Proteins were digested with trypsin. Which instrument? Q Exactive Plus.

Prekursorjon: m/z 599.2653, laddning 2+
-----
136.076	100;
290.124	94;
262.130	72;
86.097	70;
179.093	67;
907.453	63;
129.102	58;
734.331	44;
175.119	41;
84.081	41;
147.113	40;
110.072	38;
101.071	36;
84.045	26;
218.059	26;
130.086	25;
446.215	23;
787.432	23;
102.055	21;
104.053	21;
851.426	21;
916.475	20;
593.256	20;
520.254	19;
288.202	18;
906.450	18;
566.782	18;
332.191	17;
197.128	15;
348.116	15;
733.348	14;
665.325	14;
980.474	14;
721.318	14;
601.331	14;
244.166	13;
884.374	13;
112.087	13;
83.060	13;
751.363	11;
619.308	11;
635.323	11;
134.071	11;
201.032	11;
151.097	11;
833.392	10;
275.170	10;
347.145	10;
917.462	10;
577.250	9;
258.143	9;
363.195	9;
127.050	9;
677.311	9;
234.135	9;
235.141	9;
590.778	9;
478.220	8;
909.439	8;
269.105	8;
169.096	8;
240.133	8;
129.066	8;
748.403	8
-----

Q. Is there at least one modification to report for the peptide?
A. Yes, carbamidomethylation on C2 and oxidation on M7.

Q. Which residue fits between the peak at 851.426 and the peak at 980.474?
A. Subtraction gives 129.048, which matches the residue mass of glutamate (E) (129.043).

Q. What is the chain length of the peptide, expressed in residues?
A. Its length is 10 residues.

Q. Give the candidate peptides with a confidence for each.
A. GC[Carbamidomethyl]ESVEM[Oxidation]TLR (0.99)

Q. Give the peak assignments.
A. 86.10: imm L/I | 175.12: y1 | 84.05: imm E-H2O | 218.06: b2 | 787.43: y7-CH4SO | 102.06: imm E | 104.05: imm M | 851.43: y7 | 916.48: y8-CH4SO | 288.20: y2 | 665.33: y5 | 980.47: y8 | 601.33: y5-CH4SO | 112.09: imm R-NH3

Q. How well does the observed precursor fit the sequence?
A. A theoretical m/z of 599.2656 puts the error at -0.4 ppm.

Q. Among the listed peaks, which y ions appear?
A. y1, y2, y5, y7 and y8.

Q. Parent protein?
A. Signal-induced proliferation-associated 1-like protein 1 (Sipa1l1, Q8C0T5), residues 948 to 957.

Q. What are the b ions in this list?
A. b2.